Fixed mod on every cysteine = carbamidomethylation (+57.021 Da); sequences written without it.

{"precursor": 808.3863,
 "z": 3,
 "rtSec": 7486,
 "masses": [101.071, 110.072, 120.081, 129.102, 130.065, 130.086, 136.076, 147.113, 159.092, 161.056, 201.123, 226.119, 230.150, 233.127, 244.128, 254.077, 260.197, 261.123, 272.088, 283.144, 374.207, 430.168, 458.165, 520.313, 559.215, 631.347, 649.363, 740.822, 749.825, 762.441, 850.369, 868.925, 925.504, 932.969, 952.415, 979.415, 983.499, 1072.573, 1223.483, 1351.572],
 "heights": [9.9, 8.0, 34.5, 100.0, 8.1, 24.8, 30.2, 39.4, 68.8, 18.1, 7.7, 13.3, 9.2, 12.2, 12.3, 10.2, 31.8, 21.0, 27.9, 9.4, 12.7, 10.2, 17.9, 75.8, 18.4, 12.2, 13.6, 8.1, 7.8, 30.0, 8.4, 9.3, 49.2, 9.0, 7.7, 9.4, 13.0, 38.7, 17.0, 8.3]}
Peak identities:
y1 +K: 147.113
y2 +L: 260.197
y4 +PY: 520.313
y5 +E: 649.363
y6 +L: 762.441
y7 +Y: 925.504
y8 +F: 1072.573
y13++: 868.925
y14++ +K: 932.969
y15++ +T: 983.499
b2 +(+27.99)-DQ: 272.088
b3 +W: 458.165
b4 +T: 559.215
b6 +KY: 850.369
b7 +E: 979.415
b9 +ED: 1223.483
b10 +K: 1351.572
b11++ +F: 749.825
b14++ +YLE: 952.415
y1-H2O: 129.102
y1-NH3: 130.086
y5-H2O: 631.347
b2-H2O: 254.077
b11-H2O++: 740.822
a3: 430.168
int(TK): 230.150
int(PY-CO): 233.127
int(DK): 244.128
int(PY): 261.123
int(PYL): 374.207
immonium Q: 101.071
immonium F: 120.081
immonium Y: 136.076
immonium W: 159.092
Possible peptides:
  (+27.99)-DQWTKYEEDKFYLEPYLK (prob. 85%)
Mods: formylation on the N-terminus | Elemental formula: C115H159N23O35 | Intensity explained: 93% | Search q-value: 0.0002 | Source protein: Cytochrome b-c1 complex subunit 7 (Uqcrb, Q9D855) | Position in protein: 79-96 | Precursor neutral mass: 2422.137 Da | Order taken from the database: D1-Q2, E8-D9, P15-Y16

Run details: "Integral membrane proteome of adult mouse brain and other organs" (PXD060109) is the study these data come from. Sample source (organism): Mus musculus. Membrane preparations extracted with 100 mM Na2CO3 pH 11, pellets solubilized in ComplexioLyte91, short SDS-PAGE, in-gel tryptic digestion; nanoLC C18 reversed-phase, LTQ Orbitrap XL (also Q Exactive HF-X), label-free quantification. Recorded for this sample: genotype: wild type; material: skeletal muscle; extract: integral membrane fraction (carbonate-extracted); time: adult. The digesting enzyme was trypsin.